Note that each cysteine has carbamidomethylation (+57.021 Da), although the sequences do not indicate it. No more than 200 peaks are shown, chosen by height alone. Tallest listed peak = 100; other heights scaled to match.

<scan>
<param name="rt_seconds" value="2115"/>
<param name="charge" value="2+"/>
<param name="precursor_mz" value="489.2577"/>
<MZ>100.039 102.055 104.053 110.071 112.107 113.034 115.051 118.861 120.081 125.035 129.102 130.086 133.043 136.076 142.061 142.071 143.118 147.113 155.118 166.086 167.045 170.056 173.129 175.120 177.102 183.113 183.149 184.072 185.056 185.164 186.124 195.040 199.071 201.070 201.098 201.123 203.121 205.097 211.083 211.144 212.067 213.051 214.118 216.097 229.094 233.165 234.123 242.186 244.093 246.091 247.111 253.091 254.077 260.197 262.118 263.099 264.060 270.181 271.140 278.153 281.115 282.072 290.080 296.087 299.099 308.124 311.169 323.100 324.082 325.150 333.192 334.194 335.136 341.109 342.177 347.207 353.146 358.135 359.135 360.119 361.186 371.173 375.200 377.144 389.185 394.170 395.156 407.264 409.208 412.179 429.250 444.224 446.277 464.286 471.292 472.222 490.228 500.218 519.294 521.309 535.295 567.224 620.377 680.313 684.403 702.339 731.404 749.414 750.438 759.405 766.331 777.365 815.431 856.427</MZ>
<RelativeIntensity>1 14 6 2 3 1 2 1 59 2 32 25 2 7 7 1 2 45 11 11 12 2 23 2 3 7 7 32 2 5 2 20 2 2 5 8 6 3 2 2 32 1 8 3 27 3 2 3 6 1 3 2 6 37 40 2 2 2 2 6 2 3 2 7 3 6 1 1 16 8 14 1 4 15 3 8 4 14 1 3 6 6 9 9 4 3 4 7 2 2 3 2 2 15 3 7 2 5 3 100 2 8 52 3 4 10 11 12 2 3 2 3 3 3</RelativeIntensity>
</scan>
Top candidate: NNEVGGFLK (confidence 99%)
Modified residues: none
Formula: C43H68N12O14
Theoretical neutral mass: 976.4978 Da
Precursor mass error: +3.1 ppm
Bond coverage: 7 of 8
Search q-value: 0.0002
Protein match: Efflux pump component MtrF (mtrF, S5ZWF5)
Location: 6-14
Observed mass: 976.501 Da
Stretches of unproven order: none
What each peak is: 102.055 = imm. E | 115.051 = internal GG | 120.081 = imm. F | 129.102 = y1-H2O | 130.086 = y1-NH3 | 147.113 = y1 | 177.102 = internal GF-CO | 201.098 = a2 | 205.097 = internal GF | 211.083 = b2-H2O | 212.067 = b2-NH3 | 214.118 = internal VGG | 216.097 = internal NE-CO | 229.094 = b2 | 242.186 = y2-H2O | 244.093 = internal NE | 260.197 = y2 | 262.118 = internal GGF | 341.109 = b3-NH3 | 358.135 = b3 | 359.135 = b3 iso1 | 361.186 = internal VGGF | 375.200 = internal GGFL | 407.264 = y3 | 446.277 = y4-H2O | 464.286 = y4 | 521.309 = y5 | 620.377 = y6 | 731.404 = y7-H2O | 749.414 = y7

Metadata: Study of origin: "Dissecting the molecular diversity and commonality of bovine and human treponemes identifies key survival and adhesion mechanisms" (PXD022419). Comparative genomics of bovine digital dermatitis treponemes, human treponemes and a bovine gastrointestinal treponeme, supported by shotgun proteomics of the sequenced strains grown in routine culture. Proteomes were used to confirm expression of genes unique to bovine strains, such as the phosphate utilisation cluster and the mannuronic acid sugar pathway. The sample: organism: Treponema pedis; material: cell pellet. Proteins were proteolysed with trypsin. For these measurements the instrument was Q Exactive.